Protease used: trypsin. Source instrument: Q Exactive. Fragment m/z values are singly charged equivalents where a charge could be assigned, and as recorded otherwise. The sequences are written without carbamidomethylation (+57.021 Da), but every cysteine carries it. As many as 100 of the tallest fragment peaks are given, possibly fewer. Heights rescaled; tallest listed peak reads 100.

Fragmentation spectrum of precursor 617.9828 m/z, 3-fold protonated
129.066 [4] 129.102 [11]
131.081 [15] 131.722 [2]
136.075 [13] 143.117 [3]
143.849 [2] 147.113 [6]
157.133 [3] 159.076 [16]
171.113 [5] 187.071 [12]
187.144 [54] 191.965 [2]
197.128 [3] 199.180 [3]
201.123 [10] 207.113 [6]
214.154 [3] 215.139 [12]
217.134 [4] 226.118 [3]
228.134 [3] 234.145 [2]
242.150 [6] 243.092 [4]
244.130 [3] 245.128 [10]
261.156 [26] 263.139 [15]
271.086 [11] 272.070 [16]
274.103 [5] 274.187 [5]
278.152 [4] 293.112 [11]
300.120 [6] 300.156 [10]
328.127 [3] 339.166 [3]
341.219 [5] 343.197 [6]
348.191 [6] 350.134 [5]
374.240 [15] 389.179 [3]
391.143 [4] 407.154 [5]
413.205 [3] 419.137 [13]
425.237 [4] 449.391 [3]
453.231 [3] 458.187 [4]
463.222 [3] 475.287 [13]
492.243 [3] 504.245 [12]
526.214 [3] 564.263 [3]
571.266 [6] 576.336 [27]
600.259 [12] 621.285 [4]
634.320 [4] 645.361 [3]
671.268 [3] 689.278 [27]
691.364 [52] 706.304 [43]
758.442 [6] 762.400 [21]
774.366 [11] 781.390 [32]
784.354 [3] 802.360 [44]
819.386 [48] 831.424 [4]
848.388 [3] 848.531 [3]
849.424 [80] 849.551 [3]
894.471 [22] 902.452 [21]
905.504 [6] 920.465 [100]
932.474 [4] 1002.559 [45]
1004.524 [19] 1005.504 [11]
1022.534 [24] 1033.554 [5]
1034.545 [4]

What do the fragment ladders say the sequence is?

With m/z 617.9828 and charge 3+, the precursor has a neutral mass of 1850.927 Da.

In the y series, reading runs from the C-terminus and begins at water plus a proton (19.018):
y1 147.113: +128.095 = K
y2 261.156: +114.043 = N
y3 374.240: +113.084 = L/I
y4 475.287: +101.047 = T
y5 576.336: +101.049 = T
y6 691.364: +115.028 = D
y7 762.400: +71.036 = A
y8 849.424: +87.024 = S
y9 920.465: +71.041 = A
y10 1033.554: +113.089 = L/I
From the last y ion to the whole peptide (MH+): 818.38 = an unassigned stretch

b series read N-terminus first; origin at a proton (1.007):
b2 171.113: +170.106 = possibly A + V, or G + L/I
b3 300.156: +129.043 = E
b4 463.222: +163.066 = Y
b6 706.304: +243.082 = possibly D + Q, or E + N, or G + W
b7 819.386: +113.082 = L/I
b8 932.474: +113.088 = L/I

What the steps support is [170.106 Da]EY[243.082 Da]LLASADTTLNK; they leave the rest open. Any L could be I.

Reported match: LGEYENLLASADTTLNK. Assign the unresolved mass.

Gap 170.106 -> LG (170.106)
Gap 243.082 -> EN (243.086)
Its calculated mass is 1850.926 Da, and the precursor gives 1850.927.

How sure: high
Annotation:
mz,ion
920.465,y9
849.424,y8
187.144,internal-TL-CO
691.364,y6
819.386,b7
802.360,b7-NH3
706.304,b6
576.336,y5
689.278,b6-NH3
261.156,y2
902.452,y9-H2O
762.400,y7
159.076,internal-AS
131.081,y2++
374.240,y3
136.075,imm(Y)
475.287,y4
215.139,internal-TL
187.071,internal-GE
293.112,internal-EY
129.102,y1-H2O
300.156,b3
343.197,internal-LASA
147.113,y1
407.154,internal-YEN
274.103,internal-SAD
171.113,b2
350.134,internal-GEY
341.219,internal-NLL
1033.554,y10
932.474,b8
831.424,y8-H2O
197.128,internal-TL-H2O
143.117,a2
228.134,internal-NL
244.130,y2-NH3
463.222,b4